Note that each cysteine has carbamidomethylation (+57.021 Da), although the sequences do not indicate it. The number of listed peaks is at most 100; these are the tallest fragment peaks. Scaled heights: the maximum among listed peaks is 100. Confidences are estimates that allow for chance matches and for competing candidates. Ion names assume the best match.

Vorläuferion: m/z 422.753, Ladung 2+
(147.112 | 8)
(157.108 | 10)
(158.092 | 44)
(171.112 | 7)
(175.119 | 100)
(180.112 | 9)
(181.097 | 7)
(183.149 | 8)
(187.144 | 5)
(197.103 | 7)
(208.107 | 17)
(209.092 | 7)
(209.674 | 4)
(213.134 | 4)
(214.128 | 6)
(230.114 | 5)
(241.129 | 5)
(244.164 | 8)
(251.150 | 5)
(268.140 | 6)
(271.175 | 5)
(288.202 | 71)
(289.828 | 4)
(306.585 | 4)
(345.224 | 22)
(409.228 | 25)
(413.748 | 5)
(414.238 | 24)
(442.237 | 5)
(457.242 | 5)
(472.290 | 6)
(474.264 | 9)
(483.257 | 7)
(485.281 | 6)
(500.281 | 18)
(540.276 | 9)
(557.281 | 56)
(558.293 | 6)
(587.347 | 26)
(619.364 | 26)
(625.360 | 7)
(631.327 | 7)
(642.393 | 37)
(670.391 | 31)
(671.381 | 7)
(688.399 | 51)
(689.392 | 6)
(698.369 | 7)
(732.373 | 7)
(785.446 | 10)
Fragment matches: 175.119 is y1, 288.202 is y2, 688.399 is y6, 158.092 is y1-NH3, 642.393 is a6, 670.391 is b6, 587.347 is y5, 414.238 is precursor-NH3++, 345.224 is y3, 500.281 is b4, 157.108 is y1-H2O, 540.276 is b5-NH3, 474.264 is y4, 483.257 is b4-NH3, 171.112 is GL internal, 472.290 is a4, 413.748 is precursor-H2O++, 457.242 is y4-NH3, 271.175 is y2-NH3, 241.129 is b2-NH3
Interpretation: RTIEGLR [confident]
Formula: C35H65N13O11
Explained intensity: 63%
Bond coverage: 6 of 6
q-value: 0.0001
Organism: Homo sapiens
Residues whose order the peaks leave open: none

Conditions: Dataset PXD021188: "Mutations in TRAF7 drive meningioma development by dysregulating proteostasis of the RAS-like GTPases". Sample species: Homo sapiens. Conditions of this sample: material: primary meningeal cells; extract: tryptic digest, total proteome. Protein cleavage by trypsin. The spectra were recorded on Q Exactive HF.